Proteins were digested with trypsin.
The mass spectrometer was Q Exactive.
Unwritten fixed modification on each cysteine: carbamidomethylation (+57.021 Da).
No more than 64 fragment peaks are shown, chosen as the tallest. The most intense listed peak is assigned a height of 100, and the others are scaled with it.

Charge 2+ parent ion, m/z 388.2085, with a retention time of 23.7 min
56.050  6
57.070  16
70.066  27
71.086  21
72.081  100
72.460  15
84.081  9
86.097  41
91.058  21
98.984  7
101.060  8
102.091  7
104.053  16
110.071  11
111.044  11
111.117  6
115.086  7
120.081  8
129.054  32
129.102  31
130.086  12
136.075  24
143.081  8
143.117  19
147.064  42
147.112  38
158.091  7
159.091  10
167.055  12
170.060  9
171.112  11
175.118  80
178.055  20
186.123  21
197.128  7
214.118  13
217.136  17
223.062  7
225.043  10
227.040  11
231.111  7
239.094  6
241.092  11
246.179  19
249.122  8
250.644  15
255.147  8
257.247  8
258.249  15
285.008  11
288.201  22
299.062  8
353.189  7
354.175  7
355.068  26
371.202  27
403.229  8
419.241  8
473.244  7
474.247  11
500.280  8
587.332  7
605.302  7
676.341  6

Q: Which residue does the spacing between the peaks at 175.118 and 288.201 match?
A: Delta = 113.083; match: leucine or isoleucine (L/I) (residue mass 113.084).

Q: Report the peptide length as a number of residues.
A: Residues: 7.

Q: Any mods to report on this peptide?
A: None to report.

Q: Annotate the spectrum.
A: [(175.118, "y1 +R"), (288.201, "y2 +L"), (419.241, "y3 +M"), (605.302, "y5 +AD"), (676.341, "y6 +A"), (171.112, "b2 +VA"), (158.091, "y1-NH3"), (143.117, "a2"), (72.081, "immonium V"), (86.097, "immonium L/I"), (104.053, "immonium M")]

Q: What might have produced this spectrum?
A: VAADMLR
Probability correct: 0.99